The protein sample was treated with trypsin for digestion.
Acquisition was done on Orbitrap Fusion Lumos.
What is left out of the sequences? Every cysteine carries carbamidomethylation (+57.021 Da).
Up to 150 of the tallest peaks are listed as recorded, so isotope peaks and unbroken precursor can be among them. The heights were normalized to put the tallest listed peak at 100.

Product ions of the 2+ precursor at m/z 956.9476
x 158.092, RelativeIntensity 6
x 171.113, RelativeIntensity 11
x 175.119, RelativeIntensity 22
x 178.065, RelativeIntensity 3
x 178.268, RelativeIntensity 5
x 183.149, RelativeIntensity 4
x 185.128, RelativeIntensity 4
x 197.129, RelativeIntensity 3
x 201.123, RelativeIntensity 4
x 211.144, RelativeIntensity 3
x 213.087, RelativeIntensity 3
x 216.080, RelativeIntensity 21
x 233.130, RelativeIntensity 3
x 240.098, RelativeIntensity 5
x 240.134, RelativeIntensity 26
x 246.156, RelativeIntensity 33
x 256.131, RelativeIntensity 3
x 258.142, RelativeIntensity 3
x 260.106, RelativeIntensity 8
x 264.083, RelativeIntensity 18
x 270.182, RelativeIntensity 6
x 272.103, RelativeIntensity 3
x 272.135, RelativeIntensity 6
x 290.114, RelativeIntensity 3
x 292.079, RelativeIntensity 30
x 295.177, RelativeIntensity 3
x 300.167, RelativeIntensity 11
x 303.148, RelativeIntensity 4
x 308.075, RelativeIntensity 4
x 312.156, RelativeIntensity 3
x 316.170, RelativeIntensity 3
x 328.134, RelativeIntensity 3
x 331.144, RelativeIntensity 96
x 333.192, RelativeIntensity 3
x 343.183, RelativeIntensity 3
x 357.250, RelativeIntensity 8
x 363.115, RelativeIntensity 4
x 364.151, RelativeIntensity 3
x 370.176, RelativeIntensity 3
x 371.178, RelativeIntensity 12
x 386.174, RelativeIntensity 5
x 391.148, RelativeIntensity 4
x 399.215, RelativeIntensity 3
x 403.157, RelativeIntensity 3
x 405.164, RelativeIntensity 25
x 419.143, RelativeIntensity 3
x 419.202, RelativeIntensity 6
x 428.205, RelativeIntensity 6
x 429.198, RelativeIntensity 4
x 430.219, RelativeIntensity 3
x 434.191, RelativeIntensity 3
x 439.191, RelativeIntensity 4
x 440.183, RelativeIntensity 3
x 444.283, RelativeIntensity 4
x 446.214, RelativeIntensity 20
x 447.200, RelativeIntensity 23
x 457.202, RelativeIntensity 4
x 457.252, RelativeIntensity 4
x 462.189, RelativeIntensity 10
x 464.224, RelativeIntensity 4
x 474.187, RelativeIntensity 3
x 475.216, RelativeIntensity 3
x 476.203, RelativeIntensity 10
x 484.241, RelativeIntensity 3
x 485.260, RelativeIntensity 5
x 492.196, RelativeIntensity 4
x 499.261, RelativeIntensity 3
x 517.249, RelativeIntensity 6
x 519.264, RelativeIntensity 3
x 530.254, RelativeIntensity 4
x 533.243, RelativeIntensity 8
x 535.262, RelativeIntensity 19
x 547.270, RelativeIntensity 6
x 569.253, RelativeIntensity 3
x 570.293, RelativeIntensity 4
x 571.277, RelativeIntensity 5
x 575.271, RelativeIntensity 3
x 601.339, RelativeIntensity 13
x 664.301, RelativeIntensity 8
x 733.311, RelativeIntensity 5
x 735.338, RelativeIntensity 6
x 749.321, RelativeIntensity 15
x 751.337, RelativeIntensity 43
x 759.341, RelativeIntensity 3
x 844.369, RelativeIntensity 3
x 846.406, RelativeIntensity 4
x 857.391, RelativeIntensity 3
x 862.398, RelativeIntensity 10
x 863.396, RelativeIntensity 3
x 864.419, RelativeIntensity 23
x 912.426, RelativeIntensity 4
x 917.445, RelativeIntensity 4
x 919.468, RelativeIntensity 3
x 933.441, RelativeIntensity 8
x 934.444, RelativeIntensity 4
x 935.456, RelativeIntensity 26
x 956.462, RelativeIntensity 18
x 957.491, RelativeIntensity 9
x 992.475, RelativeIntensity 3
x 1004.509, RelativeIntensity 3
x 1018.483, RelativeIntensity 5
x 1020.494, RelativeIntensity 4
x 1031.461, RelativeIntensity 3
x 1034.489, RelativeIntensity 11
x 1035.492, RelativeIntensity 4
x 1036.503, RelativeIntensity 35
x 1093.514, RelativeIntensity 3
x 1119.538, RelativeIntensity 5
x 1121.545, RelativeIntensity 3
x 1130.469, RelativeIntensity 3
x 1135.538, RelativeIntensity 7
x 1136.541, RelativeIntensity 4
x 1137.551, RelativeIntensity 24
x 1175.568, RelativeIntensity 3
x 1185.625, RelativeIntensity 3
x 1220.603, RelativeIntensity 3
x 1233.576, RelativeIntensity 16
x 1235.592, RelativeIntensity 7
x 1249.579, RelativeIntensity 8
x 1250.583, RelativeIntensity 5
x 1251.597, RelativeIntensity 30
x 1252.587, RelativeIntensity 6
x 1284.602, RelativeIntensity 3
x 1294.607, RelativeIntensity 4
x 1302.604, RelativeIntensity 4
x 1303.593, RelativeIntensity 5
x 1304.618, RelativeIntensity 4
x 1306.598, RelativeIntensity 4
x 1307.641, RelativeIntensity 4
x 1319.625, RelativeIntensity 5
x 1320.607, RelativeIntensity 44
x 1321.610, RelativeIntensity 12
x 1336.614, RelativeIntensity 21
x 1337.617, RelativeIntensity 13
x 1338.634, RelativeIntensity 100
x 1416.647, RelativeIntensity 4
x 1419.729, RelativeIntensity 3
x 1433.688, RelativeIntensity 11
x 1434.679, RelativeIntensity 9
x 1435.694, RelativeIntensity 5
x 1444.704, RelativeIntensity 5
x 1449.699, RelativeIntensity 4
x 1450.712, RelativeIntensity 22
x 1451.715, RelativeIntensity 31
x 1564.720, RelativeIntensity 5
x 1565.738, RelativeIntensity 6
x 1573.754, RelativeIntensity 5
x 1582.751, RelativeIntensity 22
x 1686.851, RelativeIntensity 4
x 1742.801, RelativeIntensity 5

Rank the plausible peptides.
AVCMLSNTTAISEAW[+31.9898]AR
Conf.: strong, 90%

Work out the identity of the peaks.
158.09 -> y_1-NH3; 171.11 -> b_2; 175.12 -> y_1; 185.13 -> internal AI; 201.12 -> internal LS; 246.16 -> y_2; 260.11 -> internal VC; 264.08 -> internal CM-CO; 290.11 -> internal AW[+31.9898]; 292.08 -> internal CM; 303.15 -> a_3; 331.14 -> b_3; 391.15 -> internal VCM; 405.16 -> internal CML; 434.19 -> a_4; 446.21 -> y_3-H2O; 447.20 -> y_3-NH3; 462.19 -> b_4; 464.22 -> y_3; 492.20 -> internal CMLS; 517.25 -> y_4-H2O; 535.26 -> y_4; 547.27 -> a_5; 575.27 -> b_5; 664.30 -> y_5; 751.34 -> y_6; 846.41 -> y_7-H2O; 864.42 -> y_7; 912.43 -> y_16-H2O 2+; 917.45 -> y_8-H2O; 935.46 -> y_8; 1018.48 -> y_9-H2O; 1031.46 -> b_10-H2O; 1036.50 -> y_9; 1119.54 -> y_10-H2O; 1137.55 -> y_10; 1233.58 -> y_11-H2O; 1249.58 -> b_12; 1250.58 -> b_12 isotope; 1251.60 -> y_11; 1320.61 -> y_12-H2O; 1321.61 -> y_12-H2O isotope; 1338.63 -> y_12; 1433.69 -> y_13-H2O; 1434.68 -> y_13-H2O isotope; 1435.69 -> y_13-H2O 2nd isotope; 1451.72 -> y_13; 1582.75 -> y_14; 1742.80 -> y_15

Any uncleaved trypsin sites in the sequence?
No missed sites.

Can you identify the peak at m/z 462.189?
The ion observed at m/z 462.189 is b_4. It represents the first 4 residues (AVCM), charge 1+.

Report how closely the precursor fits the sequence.
By calculation the m/z is 956.9482, which means an error of -0.6 ppm.